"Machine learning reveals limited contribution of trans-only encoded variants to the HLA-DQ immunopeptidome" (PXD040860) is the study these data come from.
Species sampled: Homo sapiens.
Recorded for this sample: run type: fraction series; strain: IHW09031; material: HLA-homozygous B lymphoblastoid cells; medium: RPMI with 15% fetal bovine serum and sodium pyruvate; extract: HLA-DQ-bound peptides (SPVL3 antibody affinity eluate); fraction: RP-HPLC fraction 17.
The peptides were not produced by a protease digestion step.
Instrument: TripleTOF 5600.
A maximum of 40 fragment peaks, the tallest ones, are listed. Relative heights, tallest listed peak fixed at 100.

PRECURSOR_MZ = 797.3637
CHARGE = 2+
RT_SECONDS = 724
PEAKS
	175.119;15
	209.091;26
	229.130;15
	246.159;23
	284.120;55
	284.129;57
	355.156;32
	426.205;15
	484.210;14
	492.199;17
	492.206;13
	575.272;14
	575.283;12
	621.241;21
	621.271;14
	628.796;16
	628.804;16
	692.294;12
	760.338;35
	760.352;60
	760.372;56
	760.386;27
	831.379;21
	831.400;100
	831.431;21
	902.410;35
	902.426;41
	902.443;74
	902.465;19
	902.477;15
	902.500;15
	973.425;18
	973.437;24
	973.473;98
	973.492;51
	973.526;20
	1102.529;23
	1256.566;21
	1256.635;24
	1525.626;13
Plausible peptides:
1. [Gln->pyro-Glu]-QPEPGEAAAGGAAEEAR [99%]
Modifications: cyclisation to pyroglutamate on the N-terminus
Molecular formula: C65H100N20O27
Theoretical neutral mass: 1592.7067 Da
Precursor error: +3.9 ppm
Explained intensity: 50%
Backbone bonds with an ion: 10 of 16
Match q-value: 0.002
Protein: Golgi resident protein GCP60 (ACBD3, Q9H3P7)
Protein positions: 57-73
Taxon: Homo sapiens
Precursor neutral mass: 1592.713 Da
Residues whose order the peaks leave open: Q1-P2, P4-G5, G10-A12, A13-E15
Annotation:
831.40	y9+
973.47	y11+
760.35	y8+
284.12	internal EPG
902.43	y10+
355.16	internal PGEA
209.09	b2+
1102.53	y12+
246.16	y2+
621.24	b6+
1256.57	y14+
628.80	y14++
175.12	y1+
426.21	internal PGEAA
229.13	y2-NH3+
492.21	b5+
692.29	b7+
575.28	y5+